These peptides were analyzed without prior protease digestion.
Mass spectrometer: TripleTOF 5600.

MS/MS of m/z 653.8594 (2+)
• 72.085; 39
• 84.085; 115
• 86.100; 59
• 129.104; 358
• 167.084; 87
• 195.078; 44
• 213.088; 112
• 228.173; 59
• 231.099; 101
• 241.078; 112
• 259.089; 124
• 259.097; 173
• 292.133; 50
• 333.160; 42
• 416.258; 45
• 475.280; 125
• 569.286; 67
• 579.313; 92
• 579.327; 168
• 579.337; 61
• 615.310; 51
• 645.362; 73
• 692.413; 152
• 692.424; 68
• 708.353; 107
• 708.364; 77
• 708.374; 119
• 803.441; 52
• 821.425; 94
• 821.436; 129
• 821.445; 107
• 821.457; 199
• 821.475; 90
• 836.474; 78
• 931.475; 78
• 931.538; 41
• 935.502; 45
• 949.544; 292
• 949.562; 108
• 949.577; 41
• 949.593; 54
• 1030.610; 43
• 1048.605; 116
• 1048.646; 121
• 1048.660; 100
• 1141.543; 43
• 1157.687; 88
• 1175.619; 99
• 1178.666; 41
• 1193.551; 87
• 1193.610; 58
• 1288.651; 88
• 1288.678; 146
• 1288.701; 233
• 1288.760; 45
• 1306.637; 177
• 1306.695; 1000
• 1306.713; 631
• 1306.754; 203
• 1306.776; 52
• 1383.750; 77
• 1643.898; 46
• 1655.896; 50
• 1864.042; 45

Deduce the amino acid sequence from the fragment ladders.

The precursor, m/z 653.8594 with charge state 2+, has neutral mass 1305.704 Da.

y fragments, read from the C-terminus, starting with one water and one proton (19.018):
y? 416.258: +397.240 = a gap of unknown composition
y? 579.327: +163.069 = Y
y? 692.413: +113.086 = L/I
y? 821.457: +129.044 = E
y? 949.544: +128.087 = K
y? 1048.605: +99.061 = V
Beyond the last y ion, up to the whole peptide (MH+): 258.11 = a gap of unknown composition

The b series is read from the N-terminus and starts from a proton (1.007):
b2 259.089: +258.082 = a mass that would fit E + E
b? 615.310: +356.221 = a gap of unknown composition
b? 1175.619: +560.309 = a gap of unknown composition
Taking water and the last b ion from MH+ leaves 113.08 = L/I

The complement of y 416.258 lies 284.16 from b 1175.619: maybe Q + R; order not shown

Sequence with mass gaps: <gap 258.082>VKELY<gap 284.16>L. Each L may be isoleucine.

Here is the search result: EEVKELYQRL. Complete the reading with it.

258.082 = EE (calculated 258.085)
284.16 = QR (calculated 284.160)
Peptide mass: 1305.693 Da (calculated).

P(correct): 99%
Explained peaks:
416.26,y3 +QRL
579.33,y4 +Y
692.41,y5 +L
821.46,y6 +E
949.54,y7 +K
475.28,y7^2
1048.61,y8 +V
259.09,b2 +EE
615.31,b5 +VKE
1175.62,b9
803.44,y6-18
931.54,y7-18
1030.61,y8-18
241.08,b2-18
231.10,a2
1306.71,precursor